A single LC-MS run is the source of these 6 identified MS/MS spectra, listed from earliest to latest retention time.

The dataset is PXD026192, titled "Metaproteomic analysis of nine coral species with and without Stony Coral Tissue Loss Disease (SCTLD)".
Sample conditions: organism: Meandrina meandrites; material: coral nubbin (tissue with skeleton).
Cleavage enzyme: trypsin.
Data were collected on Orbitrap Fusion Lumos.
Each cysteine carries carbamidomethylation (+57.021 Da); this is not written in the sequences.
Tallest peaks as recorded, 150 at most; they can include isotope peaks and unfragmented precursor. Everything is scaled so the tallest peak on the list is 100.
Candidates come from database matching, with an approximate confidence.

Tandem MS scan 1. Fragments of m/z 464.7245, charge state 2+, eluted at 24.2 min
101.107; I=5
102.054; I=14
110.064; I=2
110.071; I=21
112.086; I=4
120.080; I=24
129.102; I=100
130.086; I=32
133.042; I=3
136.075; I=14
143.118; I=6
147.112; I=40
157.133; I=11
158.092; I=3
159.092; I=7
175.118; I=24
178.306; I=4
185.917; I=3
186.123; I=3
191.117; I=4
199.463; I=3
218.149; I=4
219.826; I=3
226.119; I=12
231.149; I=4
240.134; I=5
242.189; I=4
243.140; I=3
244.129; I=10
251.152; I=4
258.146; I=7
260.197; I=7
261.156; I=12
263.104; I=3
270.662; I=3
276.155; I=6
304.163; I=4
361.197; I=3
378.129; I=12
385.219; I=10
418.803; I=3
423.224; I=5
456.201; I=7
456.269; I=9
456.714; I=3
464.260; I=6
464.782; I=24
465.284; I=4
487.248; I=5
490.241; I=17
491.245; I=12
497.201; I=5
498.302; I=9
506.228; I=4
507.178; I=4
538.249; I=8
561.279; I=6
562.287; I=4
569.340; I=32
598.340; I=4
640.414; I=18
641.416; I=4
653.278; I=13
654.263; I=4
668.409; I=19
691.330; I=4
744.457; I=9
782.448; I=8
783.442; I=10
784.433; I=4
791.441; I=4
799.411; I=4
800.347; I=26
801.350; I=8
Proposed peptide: KFDDFEK
Confidence in the match: confident, 99%
Elemental formula: C43H61N9O14; Monoisotopic mass: 927.4338 Da; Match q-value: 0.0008
Interpreted peaks: 129.102 [y(1)-H2O], 147.112 [y(1)], 130.086 [y(1)-NH3], 800.347 [y(6)], 120.080 [immonium F], 102.054 [immonium E], 653.278 [y(5)], 378.129 [FDD internal], 538.249 [y(4)], 801.350 [y(6) M+1], 258.146 [y(2)-H2O], 276.155 [y(2)], 423.224 [y(3)], 101.107 [a(1)], 506.228 [b(4)]

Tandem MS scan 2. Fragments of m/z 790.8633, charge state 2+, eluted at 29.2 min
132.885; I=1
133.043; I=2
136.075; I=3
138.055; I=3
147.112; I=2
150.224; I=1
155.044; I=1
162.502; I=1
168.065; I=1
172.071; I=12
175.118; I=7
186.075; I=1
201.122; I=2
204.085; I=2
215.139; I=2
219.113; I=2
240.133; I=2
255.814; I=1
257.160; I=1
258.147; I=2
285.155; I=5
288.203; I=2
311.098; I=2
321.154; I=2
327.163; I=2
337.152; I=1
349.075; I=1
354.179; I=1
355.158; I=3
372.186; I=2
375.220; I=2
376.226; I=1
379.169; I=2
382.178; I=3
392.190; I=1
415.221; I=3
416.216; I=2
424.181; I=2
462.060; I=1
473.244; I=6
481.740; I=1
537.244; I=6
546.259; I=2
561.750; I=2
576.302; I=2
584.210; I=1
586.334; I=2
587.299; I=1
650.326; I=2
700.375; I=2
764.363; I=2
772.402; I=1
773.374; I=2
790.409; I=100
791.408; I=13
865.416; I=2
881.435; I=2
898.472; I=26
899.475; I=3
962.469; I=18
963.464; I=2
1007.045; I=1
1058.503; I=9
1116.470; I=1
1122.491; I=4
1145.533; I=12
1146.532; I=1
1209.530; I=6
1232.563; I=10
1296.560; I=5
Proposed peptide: GNLSSCPTNLGTGM[+15.9949]R
Confidence in the match: confident, 99%
Elemental formula: C61H105N21O24S2; Monoisotopic mass: 1579.7083 Da; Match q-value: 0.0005
Interpreted peaks: 898.472 [y(9)-CH4SO], 962.469 [y(9)], 172.071 [b(2)], 1145.533 [y(11)-CH4SO], 1232.563 [y(12)-CH4SO], 1058.503 [y(10)-CH4SO], 175.118 [y(1)], 1209.530 [y(11)], 537.244 [y(5)], 473.244 [y(5)-CH4SO], 1296.560 [y(12)], 285.155 [b(3)], 1122.491 [y(10)], 899.475 [y(9)-CH4SO M+1], 355.158 [b(4)-NH3], 764.363 [y(7)], 963.464 [y(9) M+1], 561.750 [y(10)^2], 650.326 [y(6)], 372.186 [b(4)], 133.043 [immonium C(cam)], 865.416 [y(8)], 1146.532 [y(11)-CH4SO M+1], 354.179 [b(4)-H2O], 481.740 [y(9)^2], 155.044 [b(2)-NH3], 257.160 [a(3)]

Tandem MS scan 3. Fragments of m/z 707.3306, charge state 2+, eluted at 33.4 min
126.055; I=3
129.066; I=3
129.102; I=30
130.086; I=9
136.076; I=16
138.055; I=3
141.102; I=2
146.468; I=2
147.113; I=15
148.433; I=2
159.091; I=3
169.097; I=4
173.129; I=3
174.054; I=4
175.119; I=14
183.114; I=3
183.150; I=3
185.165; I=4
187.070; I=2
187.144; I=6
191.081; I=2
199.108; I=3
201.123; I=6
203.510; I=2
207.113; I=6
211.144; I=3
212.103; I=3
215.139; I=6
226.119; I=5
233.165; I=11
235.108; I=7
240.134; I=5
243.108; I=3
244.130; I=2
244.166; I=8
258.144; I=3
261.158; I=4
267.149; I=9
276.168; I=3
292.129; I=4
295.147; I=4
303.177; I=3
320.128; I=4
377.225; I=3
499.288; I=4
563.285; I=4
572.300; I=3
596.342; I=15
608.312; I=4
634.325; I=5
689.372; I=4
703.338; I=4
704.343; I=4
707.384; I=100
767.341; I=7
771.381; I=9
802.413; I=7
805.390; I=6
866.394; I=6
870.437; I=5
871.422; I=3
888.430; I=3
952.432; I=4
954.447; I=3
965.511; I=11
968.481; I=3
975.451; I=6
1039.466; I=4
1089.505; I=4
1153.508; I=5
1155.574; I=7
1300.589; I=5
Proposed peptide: LFNSM[+15.9949]GNAGEMVK
Confidence in the match: confident, 99%
Elemental formula: C59H96N16O20S2; Monoisotopic mass: 1412.6428 Da; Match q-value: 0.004
Interpreted peaks: 129.102 [y(1)-H2O], 147.113 [y(1)], 233.165 [a(2)], 130.086 [y(1)-NH3], 805.390 [y(8)], 1153.508 [y(11)], 634.325 [y(6)], 1300.589 [y(12)], 261.158 [b(2)], 952.432 [y(9)], 1039.466 [y(10)], 563.285 [y(5)], 1089.505 [y(11)-CH4SO], 377.225 [y(3)], 888.430 [y(9)-CH4SO]

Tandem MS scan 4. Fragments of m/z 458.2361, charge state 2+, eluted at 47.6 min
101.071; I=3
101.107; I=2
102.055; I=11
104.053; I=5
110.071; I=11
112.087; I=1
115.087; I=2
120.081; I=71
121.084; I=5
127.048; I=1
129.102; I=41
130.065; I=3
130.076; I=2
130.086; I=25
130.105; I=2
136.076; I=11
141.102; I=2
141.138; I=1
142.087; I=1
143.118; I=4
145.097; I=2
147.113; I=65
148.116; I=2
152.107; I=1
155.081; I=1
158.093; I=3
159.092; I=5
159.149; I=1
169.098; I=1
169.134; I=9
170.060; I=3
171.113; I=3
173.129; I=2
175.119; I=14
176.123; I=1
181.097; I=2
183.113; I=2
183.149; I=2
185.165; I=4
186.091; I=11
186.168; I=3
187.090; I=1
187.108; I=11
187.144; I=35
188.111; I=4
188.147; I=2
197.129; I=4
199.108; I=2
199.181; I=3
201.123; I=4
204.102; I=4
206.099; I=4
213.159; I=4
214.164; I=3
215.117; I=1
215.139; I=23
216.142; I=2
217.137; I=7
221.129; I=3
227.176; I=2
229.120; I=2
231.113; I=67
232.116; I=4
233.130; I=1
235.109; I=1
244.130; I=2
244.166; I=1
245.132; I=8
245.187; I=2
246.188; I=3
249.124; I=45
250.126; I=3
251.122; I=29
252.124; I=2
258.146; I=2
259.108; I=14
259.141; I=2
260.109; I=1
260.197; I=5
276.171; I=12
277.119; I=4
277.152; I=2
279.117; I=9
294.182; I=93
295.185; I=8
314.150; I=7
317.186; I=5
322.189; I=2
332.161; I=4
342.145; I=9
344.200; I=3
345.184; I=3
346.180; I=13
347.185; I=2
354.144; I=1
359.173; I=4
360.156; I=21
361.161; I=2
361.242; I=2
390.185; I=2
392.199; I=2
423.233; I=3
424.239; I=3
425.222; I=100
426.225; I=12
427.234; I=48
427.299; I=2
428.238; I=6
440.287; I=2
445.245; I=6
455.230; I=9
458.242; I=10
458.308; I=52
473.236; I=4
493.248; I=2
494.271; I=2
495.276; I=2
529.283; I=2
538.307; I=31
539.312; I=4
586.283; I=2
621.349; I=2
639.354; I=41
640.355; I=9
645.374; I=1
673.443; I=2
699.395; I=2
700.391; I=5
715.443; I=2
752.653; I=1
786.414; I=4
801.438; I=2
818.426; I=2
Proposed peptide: EFTIMFK
Confidence in the match: confident, 99%
Elemental formula: C44H66N8O11S; Monoisotopic mass: 914.4572 Da; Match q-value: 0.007
Interpreted peaks: 425.222 [y(3)], 294.182 [y(2)], 120.081 [immonium F], 147.113 [y(1)], 249.124 [a(2)], 639.354 [y(5)], 129.102 [y(1)-H2O], 187.144 [TI-CO internal], 538.307 [y(4)], 251.122 [MF-CO internal], 130.086 [y(1)-NH3], 215.139 [TI internal], 360.156 [b(3)-H2O], 259.108 [b(2)-H2O], 346.180 [TIM internal], 276.171 [y(2)-H2O], 426.225 [y(3) M+1], 102.055 [a(1)], 279.117 [MF internal], 640.355 [y(5) M+1], 295.185 [y(2) M+1], 245.132 [IM internal], 217.137 [IM-CO internal], 104.053 [immonium M], 121.084 [immonium F M+1], 277.119 [b(2)], 197.129 [TI-H2O internal], 473.236 [b(4)-H2O], 539.312 [y(4) M+1], 250.126 [a(2) M+1], 101.107 [immonium K], 361.161 [b(3)-H2O M+1], 392.199 [IMF internal], 188.147 [TI-CO internal M+1], 493.248 [FTIM internal], 277.152 [y(2)-NH3], 621.349 [y(5)-H2O], 216.142 [TI internal M+1], 148.116 [y(1) M+1], 252.124 [MF-CO internal M+1], 347.185 [TIM internal M+1], 260.109 [b(2)-H2O M+1]

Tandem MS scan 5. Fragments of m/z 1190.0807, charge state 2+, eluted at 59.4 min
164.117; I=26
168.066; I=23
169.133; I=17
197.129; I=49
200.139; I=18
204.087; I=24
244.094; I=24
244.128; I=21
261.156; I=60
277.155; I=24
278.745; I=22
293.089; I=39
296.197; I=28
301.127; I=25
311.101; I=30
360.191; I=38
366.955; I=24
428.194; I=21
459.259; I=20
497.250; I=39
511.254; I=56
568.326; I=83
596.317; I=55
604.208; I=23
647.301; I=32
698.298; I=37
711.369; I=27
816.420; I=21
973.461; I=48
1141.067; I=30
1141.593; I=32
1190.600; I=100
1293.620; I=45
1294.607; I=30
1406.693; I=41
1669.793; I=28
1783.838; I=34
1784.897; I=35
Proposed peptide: VPVYHPDEINEIFDSISYNK
Confidence in the match: fairly confident, 90%
Elemental formula: C109H159N25O35; Monoisotopic mass: 2378.1430 Da; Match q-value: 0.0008
Interpreted peaks: 568.326 [a(5)], 261.156 [y(2)], 511.254 [y(4)], 596.317 [b(5)], 197.129 [b(2)], 973.461 [y(8)], 1293.620 [b(11)], 1406.693 [b(12)], 497.250 [PVYH internal], 360.191 [PVY internal], 698.298 [PDEINE internal], 1783.838 [y(15)], 296.197 [b(3)], 711.369 [y(6)], 301.127 [YH internal], 244.094 [NE internal], 244.128 [y(2)-NH3], 459.259 [b(4)], 169.133 [a(2)]

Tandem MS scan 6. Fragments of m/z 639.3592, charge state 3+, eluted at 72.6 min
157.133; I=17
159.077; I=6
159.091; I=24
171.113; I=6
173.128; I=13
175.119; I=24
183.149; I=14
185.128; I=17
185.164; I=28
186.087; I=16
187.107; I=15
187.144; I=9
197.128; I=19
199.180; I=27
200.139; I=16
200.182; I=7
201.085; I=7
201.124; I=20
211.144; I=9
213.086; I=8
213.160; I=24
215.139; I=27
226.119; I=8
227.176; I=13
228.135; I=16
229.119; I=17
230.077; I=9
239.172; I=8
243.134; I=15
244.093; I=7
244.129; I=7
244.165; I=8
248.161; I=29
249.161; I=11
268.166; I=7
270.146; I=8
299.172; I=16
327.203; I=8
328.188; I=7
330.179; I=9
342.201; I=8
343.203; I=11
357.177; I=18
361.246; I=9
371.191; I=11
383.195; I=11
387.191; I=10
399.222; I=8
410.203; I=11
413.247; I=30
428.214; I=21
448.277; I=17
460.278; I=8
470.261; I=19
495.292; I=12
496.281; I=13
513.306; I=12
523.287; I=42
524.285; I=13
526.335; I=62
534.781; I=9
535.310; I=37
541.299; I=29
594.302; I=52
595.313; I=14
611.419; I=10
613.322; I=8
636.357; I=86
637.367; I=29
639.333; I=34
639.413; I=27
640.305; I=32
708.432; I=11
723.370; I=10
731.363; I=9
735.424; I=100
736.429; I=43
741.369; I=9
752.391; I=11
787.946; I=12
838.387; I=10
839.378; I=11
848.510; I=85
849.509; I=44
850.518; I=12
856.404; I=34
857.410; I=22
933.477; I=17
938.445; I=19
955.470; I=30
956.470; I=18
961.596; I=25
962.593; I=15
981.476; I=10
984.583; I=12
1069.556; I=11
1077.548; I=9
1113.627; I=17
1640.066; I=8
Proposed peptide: ELANIAEDVIIVTSSLTK
Confidence in the match: confident, 99%
Elemental formula: C84H146N20O30; Monoisotopic mass: 1915.0514 Da; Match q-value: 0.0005
Interpreted peaks: 735.424 [y(7)], 636.357 [y(6)], 848.510 [y(8)], 849.509 [y(8) M+1], 736.429 [y(7) M+1], 523.287 [b(5)-H2O], 535.310 [y(5)], 856.404 [b(8)], 955.470 [b(9)], 541.299 [b(5)], 248.161 [y(2)], 185.164 [VI-CO internal], 199.180 [II-CO internal], 215.139 [a(2)], 961.596 [y(9)], 213.160 [VI internal], 857.410 [b(8) M+1], 428.214 [b(4)], 201.124 [VT internal], 938.445 [b(9)-NH3], 956.470 [b(9) M+1], 448.277 [y(4)], 185.128 [LA internal], 157.133 [LA-CO internal], 228.135 [NI internal], 299.172 [LAN internal], 200.139 [NI-CO internal], 186.087 [AN internal], 962.593 [y(9) M+1], 243.134 [b(2)], 595.313 [b(6)-NH3], 173.128 [VT-CO internal], 227.176 [II internal], 524.285 [b(5)-H2O M+1], 513.306 [a(5)], 850.518 [y(8) M+2], 839.378 [b(8)-NH3], 410.203 [b(4)-H2O], 249.161 [y(2) M+1], 723.370 [b(7)-H2O], 838.387 [b(8)-H2O], 361.246 [y(3)], 328.188 [DVI internal], 200.182 [II-CO internal M+1]